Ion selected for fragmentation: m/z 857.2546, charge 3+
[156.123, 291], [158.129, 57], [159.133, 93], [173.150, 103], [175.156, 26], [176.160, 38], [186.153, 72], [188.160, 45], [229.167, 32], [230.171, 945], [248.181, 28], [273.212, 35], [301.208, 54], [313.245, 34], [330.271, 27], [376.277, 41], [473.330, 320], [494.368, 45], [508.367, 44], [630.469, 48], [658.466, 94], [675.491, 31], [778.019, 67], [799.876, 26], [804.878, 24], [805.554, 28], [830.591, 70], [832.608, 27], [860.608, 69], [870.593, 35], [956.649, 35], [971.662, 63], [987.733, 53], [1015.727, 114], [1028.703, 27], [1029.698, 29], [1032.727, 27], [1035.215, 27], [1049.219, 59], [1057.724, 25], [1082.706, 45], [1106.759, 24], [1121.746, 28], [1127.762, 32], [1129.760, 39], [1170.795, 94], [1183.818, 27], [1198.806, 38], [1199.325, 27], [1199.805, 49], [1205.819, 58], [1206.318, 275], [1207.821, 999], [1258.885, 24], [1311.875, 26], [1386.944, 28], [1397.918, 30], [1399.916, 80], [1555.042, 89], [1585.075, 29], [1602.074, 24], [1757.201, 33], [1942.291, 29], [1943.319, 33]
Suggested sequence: [TMT6plex]-AK[TMT6plex]K[TMT6plex]PAGAAK[TMT6plex]K[TMT6plex]PK[TMT6plex] 0.99
Share of listed intensity explained: 40%
Backbone bonds with an ion: 8 of 11
Precursor neutral mass: 2568.742 Da
Order taken from the database: P4-A5, G6-A7, A8-K9
Marked peaks: 230.171 = cleaved tag, 273.212 = a1, 301.208 = b1, 376.277 = y1, 473.330 = y2, 508.367 = b3++, 630.469 = a2, 658.466 = b2, 778.019 = y9++, 830.591 = y3, 870.593 = b9++, 956.649 = y10++, 987.733 = a3, 1015.727 = b3, 1049.219 = b10++, 1183.818 = b5, 1258.885 = y5, 1311.875 = b7, 1386.944 = y7, 1555.042 = y9

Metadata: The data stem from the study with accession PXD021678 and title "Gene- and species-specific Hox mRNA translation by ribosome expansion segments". The biological material was derived from Mus musculus. Recorded for this sample: strain: C3H/10T1/2; material: cell lysate; extract: 4xS1m aptamer RNA pulldown, RNase A eluate. Digestion of the proteins employed trypsin. Fragmentation by HCD; spectra measured on LTQ Orbitrap Elite.